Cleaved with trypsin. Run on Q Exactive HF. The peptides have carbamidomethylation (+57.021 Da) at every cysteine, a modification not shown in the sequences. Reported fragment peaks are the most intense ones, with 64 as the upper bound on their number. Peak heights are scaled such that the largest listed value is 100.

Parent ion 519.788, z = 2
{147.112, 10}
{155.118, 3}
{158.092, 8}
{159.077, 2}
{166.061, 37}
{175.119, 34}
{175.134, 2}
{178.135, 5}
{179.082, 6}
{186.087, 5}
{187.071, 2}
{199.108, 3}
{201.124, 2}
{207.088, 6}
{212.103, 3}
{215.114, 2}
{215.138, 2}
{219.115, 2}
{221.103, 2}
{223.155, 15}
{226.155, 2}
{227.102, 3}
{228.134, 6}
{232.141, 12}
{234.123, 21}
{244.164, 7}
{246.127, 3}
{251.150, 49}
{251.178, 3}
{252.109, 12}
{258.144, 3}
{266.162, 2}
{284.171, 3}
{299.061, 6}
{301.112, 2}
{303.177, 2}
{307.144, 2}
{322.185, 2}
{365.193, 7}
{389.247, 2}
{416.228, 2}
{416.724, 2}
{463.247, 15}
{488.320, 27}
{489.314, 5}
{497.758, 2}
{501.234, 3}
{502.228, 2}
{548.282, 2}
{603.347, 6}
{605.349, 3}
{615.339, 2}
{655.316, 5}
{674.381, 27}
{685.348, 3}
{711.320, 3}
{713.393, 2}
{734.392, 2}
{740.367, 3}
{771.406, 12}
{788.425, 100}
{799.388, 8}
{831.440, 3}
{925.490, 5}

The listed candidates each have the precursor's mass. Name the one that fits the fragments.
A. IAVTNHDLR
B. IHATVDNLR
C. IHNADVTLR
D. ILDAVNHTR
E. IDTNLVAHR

C fits best. Per candidate, the matched b and y ions number 3 for A, 6 for B, 10 for C, 3 for D and 3 for E.

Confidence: 99%
Assignments: 175.119 is y1+ | 389.247 is y3+ | 488.320 is y4+ | 603.347 is y5+ | 674.381 is y6+ | 788.425 is y7+ | 925.490 is y8+ | 463.247 is y8++ | 251.150 is b2+ | 365.193 is b3+ | 158.092 is y1-NH3+ | 771.406 is y7-NH3+ | 223.155 is a2+ | 159.077 is internal AD-CO | 186.087 is internal NA | 187.071 is internal AD | 201.124 is internal VT | 215.138 is internal TL | 252.109 is internal HN | 301.112 is internal NAD